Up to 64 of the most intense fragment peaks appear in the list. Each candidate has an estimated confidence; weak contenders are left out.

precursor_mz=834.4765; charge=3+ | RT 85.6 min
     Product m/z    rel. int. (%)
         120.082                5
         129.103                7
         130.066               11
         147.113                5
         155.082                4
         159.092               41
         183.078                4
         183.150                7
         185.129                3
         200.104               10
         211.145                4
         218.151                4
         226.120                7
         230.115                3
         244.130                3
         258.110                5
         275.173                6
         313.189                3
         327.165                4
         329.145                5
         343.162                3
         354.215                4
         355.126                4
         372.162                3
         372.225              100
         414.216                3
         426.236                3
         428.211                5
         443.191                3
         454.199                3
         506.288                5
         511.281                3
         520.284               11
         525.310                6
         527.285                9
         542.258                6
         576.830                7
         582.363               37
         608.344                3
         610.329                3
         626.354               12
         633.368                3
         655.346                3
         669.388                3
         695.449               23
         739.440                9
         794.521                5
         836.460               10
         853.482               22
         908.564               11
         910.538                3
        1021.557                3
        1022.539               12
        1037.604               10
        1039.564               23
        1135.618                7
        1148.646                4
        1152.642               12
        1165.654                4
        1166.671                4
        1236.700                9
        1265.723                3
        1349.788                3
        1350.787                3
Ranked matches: none found
Precursor neutral mass: 2500.408 Da

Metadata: The enzyme used for digestion was trypsin. Fragmented by HCD.